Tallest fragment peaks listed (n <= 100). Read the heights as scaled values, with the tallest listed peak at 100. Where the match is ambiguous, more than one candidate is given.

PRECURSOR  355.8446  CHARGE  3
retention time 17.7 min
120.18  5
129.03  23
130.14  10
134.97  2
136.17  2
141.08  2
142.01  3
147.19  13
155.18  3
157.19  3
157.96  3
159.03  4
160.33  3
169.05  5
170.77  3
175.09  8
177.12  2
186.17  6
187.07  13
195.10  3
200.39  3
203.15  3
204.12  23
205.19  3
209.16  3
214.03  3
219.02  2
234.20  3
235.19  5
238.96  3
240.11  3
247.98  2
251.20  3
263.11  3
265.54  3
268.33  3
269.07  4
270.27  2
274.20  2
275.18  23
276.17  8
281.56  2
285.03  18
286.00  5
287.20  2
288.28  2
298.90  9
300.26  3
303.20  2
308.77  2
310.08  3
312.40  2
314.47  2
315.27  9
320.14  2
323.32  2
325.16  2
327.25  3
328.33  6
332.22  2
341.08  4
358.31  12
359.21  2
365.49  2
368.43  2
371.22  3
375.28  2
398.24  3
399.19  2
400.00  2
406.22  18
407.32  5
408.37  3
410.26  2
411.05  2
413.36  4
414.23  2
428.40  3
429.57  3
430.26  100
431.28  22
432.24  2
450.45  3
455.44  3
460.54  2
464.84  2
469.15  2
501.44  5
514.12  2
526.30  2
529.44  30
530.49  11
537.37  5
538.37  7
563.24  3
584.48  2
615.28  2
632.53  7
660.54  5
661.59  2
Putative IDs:
1. RGTDVMMAGK, 0.99
Modifications: none
Elemental formula: C42H76N14O14S2
Matched intensity: 50%
Bond coverage: 7 of 9
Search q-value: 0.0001
Species: Methylorubrum extorquens
Measured neutral mass: 1064.512 Da
Order not fixed by the main ion series: R1-T3
Peak assignments: 129.03 (a1 or y1-H2O), 147.19 (y1), 187.07 (y2-NH3), 204.12 (y2), 275.18 (y3), 315.27 (b3), 406.22 (y4), 407.32 (y4 13C), 430.26 (b4), 431.28 (b4 13C), 529.44 (b5), 530.49 (b5 13C), 537.37 (y5)

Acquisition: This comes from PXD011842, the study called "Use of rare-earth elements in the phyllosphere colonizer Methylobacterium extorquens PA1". The sample was sourced from Methylorubrum extorquens PA1. Sample details: strain: PA1; material: bacterial cells. The digesting enzyme was trypsin. The fragmentation method was HCD, and the measurements were made on Orbitrap Fusion. Fragment masses are of low resolution, good to about 0.5 m/z.